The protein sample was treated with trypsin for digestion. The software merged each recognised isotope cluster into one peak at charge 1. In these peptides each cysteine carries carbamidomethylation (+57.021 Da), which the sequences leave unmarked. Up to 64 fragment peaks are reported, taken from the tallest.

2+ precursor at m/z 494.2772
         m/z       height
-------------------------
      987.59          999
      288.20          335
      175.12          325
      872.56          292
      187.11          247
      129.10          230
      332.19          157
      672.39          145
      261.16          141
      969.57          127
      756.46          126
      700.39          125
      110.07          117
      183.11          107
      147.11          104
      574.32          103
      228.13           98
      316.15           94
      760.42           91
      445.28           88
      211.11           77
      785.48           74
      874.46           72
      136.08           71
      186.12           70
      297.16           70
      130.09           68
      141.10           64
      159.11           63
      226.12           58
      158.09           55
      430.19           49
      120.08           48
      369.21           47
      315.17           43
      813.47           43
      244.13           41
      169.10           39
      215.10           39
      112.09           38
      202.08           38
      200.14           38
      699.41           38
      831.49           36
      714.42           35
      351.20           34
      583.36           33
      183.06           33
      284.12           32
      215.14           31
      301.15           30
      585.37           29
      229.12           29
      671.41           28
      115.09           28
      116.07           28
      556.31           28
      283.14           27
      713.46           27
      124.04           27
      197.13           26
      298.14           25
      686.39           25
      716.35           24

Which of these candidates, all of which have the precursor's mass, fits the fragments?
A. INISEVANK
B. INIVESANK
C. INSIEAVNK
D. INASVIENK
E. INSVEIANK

It is E, INSVEIANK.

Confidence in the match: almost certain, 99%
Fragment assignments: {"147.11": "y1", "261.16": "y2", "332.19": "y3", "445.28": "y4", "574.32": "y5", "760.42": "y7", "874.46": "y8", "228.13": "b2", "315.17": "b3", "129.10": "y1-H2O", "130.09": "y1-NH3", "244.13": "y2-NH3", "556.31": "y5-H2O", "211.11": "b2-NH3", "297.16": "b3-H2O", "298.14": "b3-NH3", "200.14": "a2", "283.14": "internal NSV-H2O", "301.15": "internal NSV", "316.15": "internal SVE", "430.19": "internal NSVE"}